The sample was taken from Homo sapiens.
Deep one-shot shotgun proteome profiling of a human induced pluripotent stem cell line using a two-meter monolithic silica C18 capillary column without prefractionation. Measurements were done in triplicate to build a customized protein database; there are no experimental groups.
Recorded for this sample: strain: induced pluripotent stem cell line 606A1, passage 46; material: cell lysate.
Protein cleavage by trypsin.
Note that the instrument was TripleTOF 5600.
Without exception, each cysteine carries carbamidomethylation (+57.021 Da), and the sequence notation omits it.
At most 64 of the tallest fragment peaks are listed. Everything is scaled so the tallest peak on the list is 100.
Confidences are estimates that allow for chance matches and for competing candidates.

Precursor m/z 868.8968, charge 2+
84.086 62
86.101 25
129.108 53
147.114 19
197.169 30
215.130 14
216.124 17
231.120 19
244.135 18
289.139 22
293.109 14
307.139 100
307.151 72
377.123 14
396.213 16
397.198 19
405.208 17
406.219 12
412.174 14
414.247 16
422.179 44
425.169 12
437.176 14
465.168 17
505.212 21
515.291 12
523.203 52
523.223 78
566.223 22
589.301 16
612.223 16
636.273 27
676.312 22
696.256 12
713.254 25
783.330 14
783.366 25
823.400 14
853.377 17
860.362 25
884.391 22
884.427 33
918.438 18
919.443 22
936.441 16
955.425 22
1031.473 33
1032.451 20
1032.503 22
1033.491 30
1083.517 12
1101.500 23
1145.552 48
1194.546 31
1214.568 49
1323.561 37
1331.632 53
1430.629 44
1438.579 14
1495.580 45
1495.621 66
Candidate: KIGDEYFTFITDCK
Probability: 99%
Chemical formula: C79H117N17O25S
Calculated monoisotopic mass: 1735.8127 Da
Backbone bonds with an ion: 9 of 13
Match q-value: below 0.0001
Peak annotations: 147.11 y1 | 307.14 y2 | 422.18 y3 | 523.22 y4 | 783.37 y6 | 884.43 y7 | 1031.47 y8 | 1194.55 y9 | 1495.62 y12 | 505.21 y4-H2O | 936.44 b8-H2O | 1083.52 b9-H2O